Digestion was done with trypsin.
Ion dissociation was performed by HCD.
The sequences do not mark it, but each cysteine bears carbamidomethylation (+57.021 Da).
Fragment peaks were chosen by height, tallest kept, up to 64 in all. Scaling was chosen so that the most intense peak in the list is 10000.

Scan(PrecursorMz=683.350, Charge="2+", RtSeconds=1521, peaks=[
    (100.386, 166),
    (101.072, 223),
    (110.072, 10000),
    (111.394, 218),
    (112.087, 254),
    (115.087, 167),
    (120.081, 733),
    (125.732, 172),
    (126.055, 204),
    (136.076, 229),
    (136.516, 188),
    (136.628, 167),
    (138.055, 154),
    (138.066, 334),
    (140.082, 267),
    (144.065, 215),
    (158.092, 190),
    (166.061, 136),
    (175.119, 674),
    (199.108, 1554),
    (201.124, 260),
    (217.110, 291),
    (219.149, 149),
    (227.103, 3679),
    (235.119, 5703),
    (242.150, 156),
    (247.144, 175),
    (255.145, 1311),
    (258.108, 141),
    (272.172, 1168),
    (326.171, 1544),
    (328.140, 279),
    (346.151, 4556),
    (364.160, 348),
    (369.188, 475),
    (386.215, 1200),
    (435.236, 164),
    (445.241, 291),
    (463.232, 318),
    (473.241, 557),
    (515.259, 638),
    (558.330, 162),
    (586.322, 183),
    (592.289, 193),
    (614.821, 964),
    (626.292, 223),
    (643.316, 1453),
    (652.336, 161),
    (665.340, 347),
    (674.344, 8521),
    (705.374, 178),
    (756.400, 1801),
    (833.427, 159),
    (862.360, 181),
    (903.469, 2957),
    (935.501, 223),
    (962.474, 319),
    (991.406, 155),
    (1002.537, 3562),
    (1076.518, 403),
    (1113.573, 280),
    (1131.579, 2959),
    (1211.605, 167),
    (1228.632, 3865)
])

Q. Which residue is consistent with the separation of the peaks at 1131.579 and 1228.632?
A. A difference of 97.053 is observed; it matches proline (P), residue mass 97.053.

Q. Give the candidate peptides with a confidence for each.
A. HPEVFLQENPR, probability 99%

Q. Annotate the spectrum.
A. 101.072 is Q immonium, 110.072 is H immonium, 112.087 is R-NH3 immonium, 120.081 is F immonium, 158.092 is y1-NH3, 175.119 is y1, 199.108 is internal PE-CO, 217.110 is b2-H2O, 219.149 is internal VF-CO, 227.103 is internal PE, 235.119 is b2, 242.150 is internal LQ, 247.144 is internal VF, 255.145 is y2-NH3, 258.108 is internal QE, 272.172 is y2, 326.171 is internal PEV, 346.151 is b3-H2O, 364.160 is b3, 369.188 is y3-NH3, 386.215 is y3, 435.236 is a4, 463.232 is b4, 473.241 is internal PEVF, 515.259 is y4, 586.322 is internal PEVFL, 592.289 is b5-H2O, 614.821 is y10++, 626.292 is y5-NH3, 643.316 is y5, 674.344 is precursor-H2O++, 705.374 is b6-H2O, 756.400 is y6, 833.427 is b7-H2O, 903.469 is y7, 962.474 is b8-H2O, 1002.537 is y8, 1076.518 is b9-H2O, 1113.573 is y9-H2O, 1131.579 is y9, 1211.605 is y10-NH3, 1228.632 is y10

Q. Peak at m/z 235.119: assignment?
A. What appears at m/z 235.119 is b2, namely the first 2 residues (HP), charge 1+.

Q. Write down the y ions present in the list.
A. y1, y2, y3, y4, y5, y6, y7, y8, y9 and y10.